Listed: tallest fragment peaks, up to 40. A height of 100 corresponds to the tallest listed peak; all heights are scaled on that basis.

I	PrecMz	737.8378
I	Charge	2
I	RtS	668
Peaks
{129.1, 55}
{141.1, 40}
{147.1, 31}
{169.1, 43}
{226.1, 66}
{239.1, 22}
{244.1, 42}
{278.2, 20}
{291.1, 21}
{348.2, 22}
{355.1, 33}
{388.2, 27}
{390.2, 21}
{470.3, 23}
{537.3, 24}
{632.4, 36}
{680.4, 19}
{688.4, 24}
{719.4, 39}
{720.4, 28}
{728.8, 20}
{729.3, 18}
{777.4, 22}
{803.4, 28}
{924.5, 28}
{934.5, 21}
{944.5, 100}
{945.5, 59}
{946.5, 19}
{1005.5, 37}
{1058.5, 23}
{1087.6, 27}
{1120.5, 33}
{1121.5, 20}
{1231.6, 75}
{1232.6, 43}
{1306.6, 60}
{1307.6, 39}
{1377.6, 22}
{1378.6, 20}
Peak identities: 147.1 y1, 278.2 y2, 777.4 y6, 924.5 y7, 1087.6 y8, 1231.6 y10, 244.1 b2, 388.2 b4, 129.1 y1-H2O, 226.1 b2-H2O, 680.4 y11²⁺ or b6-H2O, 728.8 p-H2O²⁺, 1232.6 y10 M+1
Top candidate: DKGSYFNQEQMK (confidence 0.99)
Molecular formula: C63H95N17O22S | Order not fixed by the main ion series: D1-K2, G3-S4, N7-Q10

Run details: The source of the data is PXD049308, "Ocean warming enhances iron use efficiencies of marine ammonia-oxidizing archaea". Organism(s): Nitrosopumilus maritimus SCM1. The study asks how growth temperature and iron availability interact to shape iron requirements and iron use efficiency in the marine ammonia-oxidizing archaeon Nitrosopumilus maritimus SCM1. Cultures were grown at 23, 27 and 32 °C under low-iron (250 nM) and high-iron (1.25 µM) conditions, and whole-cell proteomes were compared. Recorded for this sample: strain: SCM1; material: whole cells; medium: trace metal clean medium with 1 mM ammonia. Protein cleavage by trypsin. Spectra were acquired on Orbitrap Fusion. The fragment scans are low resolution (about ±0.5 m/z).